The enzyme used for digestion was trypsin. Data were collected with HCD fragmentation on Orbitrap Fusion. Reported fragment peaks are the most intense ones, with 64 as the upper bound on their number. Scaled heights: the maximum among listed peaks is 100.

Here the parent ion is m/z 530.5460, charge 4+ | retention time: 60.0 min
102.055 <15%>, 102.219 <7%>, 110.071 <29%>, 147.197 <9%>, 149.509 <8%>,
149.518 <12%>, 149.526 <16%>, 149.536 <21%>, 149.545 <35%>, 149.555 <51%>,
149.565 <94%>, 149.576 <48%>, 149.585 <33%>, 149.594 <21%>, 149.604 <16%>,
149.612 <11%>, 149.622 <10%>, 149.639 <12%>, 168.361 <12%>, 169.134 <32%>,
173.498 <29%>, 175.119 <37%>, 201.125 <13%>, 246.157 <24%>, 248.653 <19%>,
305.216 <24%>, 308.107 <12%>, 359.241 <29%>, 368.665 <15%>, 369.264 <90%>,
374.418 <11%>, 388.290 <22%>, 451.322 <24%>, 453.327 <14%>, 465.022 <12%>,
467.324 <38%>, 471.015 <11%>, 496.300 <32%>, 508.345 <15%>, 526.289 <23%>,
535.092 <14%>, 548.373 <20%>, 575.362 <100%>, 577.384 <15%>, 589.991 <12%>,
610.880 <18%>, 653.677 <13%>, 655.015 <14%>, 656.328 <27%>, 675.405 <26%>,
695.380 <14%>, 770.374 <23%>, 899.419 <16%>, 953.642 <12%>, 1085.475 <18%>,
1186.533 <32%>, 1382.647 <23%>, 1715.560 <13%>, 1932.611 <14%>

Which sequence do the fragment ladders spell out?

For the precursor at m/z 530.5460 in charge state 4+, the neutral mass is 2118.155 Da.

Series: y; read from: C-terminus; start: water plus a proton (19.018):
y1 175.119: +156.101 = R
y2 246.157: +71.038 = A
y3 359.241: +113.084 = L/I
y4 496.300: +137.059 = H
y5 656.328: +160.028 = C(+57.02)
y6 770.374: +114.046 = N
y7 899.419: +129.045 = E
y9 1085.475: +186.056 = a gap that fits A + D, or E + G (order open)
y10 1186.533: +101.058 = T
y12 1382.647: +196.114 = a gap that fits P + V (order open)
Last y ion to whole peptide (MH+): 736.52 = K(+304.21) with the terminal +304.21

From these steps alone: [+304.2071]-K[+304.2071][gap 196.114]T[gap 186.056]ENC[+57.0215]HLAR. Mass does not tell L from I, so L stands for either.

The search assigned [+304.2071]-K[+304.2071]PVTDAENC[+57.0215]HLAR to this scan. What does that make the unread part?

PV accounts for the 196.114 gap (calc. 196.121).
DA accounts for the 186.056 gap (calc. 186.064).
Whole peptide: calculated 2118.150 Da, measured 2118.155.

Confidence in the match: confident, 99%
Peak identities:
102.06,immonium E
110.07,immonium H
175.12,y1
201.13,int. VT
246.16,y2
248.65,y4++
305.22,whole tag
359.24,y3
369.26,b1++
467.32,b3++
496.30,y4
526.29,p-NH3++++
575.36,b5++
610.88,b6++
656.33,y5
675.41,b7++
770.37,y6
899.42,y7
1085.48,y9
1186.53,y10
1382.65,y12